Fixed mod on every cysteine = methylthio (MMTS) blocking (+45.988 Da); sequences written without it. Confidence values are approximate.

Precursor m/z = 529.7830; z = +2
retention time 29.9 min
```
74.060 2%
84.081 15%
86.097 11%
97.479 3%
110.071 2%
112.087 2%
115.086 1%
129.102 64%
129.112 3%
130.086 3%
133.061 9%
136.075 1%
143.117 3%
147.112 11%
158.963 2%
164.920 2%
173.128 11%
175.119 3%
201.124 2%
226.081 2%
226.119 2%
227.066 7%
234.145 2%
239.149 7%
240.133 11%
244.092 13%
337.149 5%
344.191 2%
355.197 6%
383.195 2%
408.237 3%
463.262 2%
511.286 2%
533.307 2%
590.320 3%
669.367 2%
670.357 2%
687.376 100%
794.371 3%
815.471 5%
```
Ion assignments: 175.119 = y1 +R, 533.307 = y5, 590.320 = y6 +G, 687.376 = y7 +P, 344.191 = y7²⁺, 815.471 = y8 +K, 408.237 = y8²⁺, 244.092 = b2 +DQ, 669.367 = y7-H2O, 670.357 = y7-NH3, 463.262 = y9-H2O²⁺, 226.081 = b2-H2O, 227.066 = b2-NH3, 74.060 = T immonium, 84.081 = K-NH3 immonium, 86.097 = L/I immonium, 112.087 = R-NH3 immonium, 129.112 = R immonium
Candidates: {"DQKPGTSGLR": 0.99}
Modifications: none | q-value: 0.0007

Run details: Sample source (organism): Saccharomyces cerevisiae. Conditions of this sample: material: whole cell lysate, affinity pulldown eluate; medium: YPD; time: mid-exponential phase. Proteins were digested with trypsin. Data were collected on Q Exactive.